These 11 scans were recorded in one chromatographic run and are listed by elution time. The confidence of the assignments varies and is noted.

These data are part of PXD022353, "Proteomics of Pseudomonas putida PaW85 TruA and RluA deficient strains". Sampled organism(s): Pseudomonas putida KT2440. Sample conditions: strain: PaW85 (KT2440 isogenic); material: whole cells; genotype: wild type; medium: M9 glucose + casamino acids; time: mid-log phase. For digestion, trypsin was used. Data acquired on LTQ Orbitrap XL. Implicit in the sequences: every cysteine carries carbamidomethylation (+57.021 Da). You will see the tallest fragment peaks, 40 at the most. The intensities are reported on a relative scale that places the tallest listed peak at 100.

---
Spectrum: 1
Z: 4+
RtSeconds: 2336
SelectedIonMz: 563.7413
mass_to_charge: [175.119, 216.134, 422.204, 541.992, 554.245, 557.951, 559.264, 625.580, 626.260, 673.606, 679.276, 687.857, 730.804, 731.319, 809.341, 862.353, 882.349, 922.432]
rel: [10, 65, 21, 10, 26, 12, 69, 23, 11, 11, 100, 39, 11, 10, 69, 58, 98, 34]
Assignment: SKGSQGMDHDSMKGMDHGSMK isolated at M+1 0.90
Elemental formula: C87H143N29O33S4; Share of listed intensity explained: 62%; Order not fixed by the main ion series: S1-K2, G3-Q5, G6-D8, H9-K13, G14-D16, G18-K21
Annotation: b2 at 216.134, y4 at 422.204, y5 at 559.264, y19^3+ at 679.276, y13^2+ at 730.804, y8 at 862.353, y16^2+ at 882.349

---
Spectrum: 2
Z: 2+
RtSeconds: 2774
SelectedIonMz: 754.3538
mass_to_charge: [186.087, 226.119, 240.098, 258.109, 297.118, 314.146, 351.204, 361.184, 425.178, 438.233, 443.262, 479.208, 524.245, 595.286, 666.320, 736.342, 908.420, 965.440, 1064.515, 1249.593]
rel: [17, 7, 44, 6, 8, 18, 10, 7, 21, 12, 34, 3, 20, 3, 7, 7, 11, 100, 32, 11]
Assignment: EQGQVGGGQAAYGER isolated at M+1 0.99
Elemental formula: C61H95N21O24; Share of listed intensity explained: 81%; Order not fixed by the main ion series: E1-Q2, G3-Q4, G7-Q9, G13-R15
Annotation: internal-QG at 186.087, b2-18 at 240.098, b2 at 258.109, b3-18 at 297.118, internal-QGQ at 314.146, y3 at 361.184, b4-18 at 425.178, y4 at 524.245, y5 at 595.286, y6 at 666.320, y9 at 908.420, y10 at 965.440, y11 at 1064.515, y13 at 1249.593

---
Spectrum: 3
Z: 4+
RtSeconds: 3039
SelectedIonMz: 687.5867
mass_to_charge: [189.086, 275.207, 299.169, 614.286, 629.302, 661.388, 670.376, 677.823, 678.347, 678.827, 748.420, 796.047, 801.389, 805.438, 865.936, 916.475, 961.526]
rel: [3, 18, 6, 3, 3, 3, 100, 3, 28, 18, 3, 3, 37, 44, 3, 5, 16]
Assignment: SEKPPEKADFQAQDNQQGSGTLDKK isolated at M+1 0.85
Elemental formula: C115H184N34O44; Share of listed intensity explained: 39%; Order not fixed by the main ion series: S1-K3, P4-Q11, A12-Q17, G20-D23
Annotation: a2 at 189.086, y2 at 275.207, b11^2+ at 629.302, y6 at 661.388, y7 at 748.420, y22^3+ at 801.389, y8 at 805.438, y9-17 at 916.475

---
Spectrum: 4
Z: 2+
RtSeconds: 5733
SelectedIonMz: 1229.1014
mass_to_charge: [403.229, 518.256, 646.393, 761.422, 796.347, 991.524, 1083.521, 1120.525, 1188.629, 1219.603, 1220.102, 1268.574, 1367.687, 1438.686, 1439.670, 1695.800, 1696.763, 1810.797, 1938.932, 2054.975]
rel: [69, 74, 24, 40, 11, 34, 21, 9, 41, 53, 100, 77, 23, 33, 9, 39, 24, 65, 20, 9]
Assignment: YKQLIDEQAVSKQEYDDANAK isolated at M+1 0.90
Elemental formula: C106H166N28O39; Share of listed intensity explained: 83%; Order not fixed by the main ion series: Y1-I5, E7-Q8, A9-V10, S11-E14, Y15-D16, A18-K21
Annotation: y4 at 403.229, y5 at 518.256, b5 at 646.393, b6 at 761.422, y7 at 796.347, b10 at 1188.629, parent-18^2+ at 1219.603, parent-17^2+ at 1220.102, y11 at 1268.574, y13 at 1438.686, y15 at 1695.800, y16 at 1810.797, b16 at 1938.932

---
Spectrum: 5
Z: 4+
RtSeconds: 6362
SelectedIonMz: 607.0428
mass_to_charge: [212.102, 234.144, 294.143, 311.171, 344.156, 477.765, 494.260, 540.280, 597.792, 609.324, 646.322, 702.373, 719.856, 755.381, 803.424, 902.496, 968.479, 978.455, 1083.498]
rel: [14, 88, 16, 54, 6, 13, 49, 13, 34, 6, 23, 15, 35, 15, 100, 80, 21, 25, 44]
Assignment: TNQPVMDQAFDNASCVAGNKKK isolated at M+2 0.60
Annotation: b3 at 344.156, b5 at 540.280, y12^2+ at 646.322, y13^2+ at 719.856, y14^2+ at 755.381

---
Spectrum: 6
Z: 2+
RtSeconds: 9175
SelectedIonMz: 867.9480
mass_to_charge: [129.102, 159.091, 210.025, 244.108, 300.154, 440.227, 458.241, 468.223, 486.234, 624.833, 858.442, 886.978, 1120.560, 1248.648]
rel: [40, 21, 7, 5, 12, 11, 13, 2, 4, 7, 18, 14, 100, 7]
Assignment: ELGWKPAETFETGIR isolated at M+1 0.60
Annotation: imm(W) at 159.091, internal-GW at 244.108, b3 at 300.154, a4 at 458.241, b4-18 at 468.223, b4 at 486.234, y11^2+ at 624.833, parent-18^2+ at 858.442, y10 at 1120.560, y11 at 1248.648

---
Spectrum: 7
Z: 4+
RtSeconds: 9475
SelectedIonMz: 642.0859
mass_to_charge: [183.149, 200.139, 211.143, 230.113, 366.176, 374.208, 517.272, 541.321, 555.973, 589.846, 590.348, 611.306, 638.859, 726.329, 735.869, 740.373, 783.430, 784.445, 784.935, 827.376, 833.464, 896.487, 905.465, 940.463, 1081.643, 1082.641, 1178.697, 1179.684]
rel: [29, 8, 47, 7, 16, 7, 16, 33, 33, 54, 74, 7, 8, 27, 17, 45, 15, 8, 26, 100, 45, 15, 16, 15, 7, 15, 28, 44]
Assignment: SAAPLYPVRPEVAATTLTDEATYK isolated at M+1 0.60
Annotation: b3 at 230.113, internal-PLY at 374.208, y5 at 611.306, y6 at 726.329, y7 at 827.376, y8 at 940.463

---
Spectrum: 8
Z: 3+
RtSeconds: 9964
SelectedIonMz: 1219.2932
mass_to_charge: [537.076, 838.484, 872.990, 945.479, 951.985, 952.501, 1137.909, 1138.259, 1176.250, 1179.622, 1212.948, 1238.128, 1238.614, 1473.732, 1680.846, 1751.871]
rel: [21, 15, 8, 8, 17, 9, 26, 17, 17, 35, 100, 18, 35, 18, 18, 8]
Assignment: VLNYRPALHDSEGLSIHAGNGEWLWRPLNNPK isolated at M+2 0.25; alternatively VLNYRPALHDSEGLSIHAGNGEWIWRPLNNPK isolated at M+2 0.25; alternatively VLNYRPALHDSEGLSIHAGN(deam)GEWLWRPLNNPK isolated at M+1 0.05
Annotation (first sequence): y7 at 838.484, b17^2+ at 951.985, b10 at 1179.622, parent-17^3+ at 1212.948, y22^2+ at 1238.128, y14 at 1680.846, y15 at 1751.871

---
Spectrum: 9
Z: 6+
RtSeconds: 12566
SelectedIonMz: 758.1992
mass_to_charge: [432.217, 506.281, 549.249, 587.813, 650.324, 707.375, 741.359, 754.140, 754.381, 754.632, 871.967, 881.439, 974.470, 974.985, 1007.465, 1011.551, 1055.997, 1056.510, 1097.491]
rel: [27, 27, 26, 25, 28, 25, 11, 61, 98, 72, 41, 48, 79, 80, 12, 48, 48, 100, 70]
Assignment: LAIKEDVNQYIASDLSNDGQEQYWDDEGHLLRELHWNK isolated at M+2 0.50
Annotation: b9^2+ at 506.281, b10^2+ at 587.813, b16-18^2+ at 871.967, y14^2+ at 881.439, y15^2+ at 974.470, b9 at 1011.551, y16^2+ at 1055.997

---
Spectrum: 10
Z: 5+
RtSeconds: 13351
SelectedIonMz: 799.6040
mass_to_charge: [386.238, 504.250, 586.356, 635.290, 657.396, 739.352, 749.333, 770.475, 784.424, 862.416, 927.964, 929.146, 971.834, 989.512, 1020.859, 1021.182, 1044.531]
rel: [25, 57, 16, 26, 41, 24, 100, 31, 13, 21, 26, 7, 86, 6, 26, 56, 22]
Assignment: GFTLDRELGSFVLTHENIRVPETTAEFAINMSNQR isolated at M+1 0.55
Annotation: y4 at 504.250, y5 at 635.290, y6 at 749.333, y7 at 862.416, b26^3+ at 971.834, b9 at 989.512, b27^3+ at 1020.859, y27^3+ at 1021.182, b28^3+ at 1044.531

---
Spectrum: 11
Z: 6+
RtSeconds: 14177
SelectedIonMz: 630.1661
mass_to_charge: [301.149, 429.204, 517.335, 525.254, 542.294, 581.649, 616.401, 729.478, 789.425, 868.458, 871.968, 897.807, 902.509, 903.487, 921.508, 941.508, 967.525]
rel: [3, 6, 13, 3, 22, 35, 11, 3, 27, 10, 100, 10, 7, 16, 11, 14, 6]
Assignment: NSVQLIMASNDRFIMNVVPLEHWIVLHREEGK isolated at M+1 0.55
Annotation: b3 at 301.149, b4 at 429.204, b5 at 542.294, y14^3+ at 581.649, y7 at 868.458, y14^2+ at 871.968, y15^2+ at 921.508, y8 at 967.525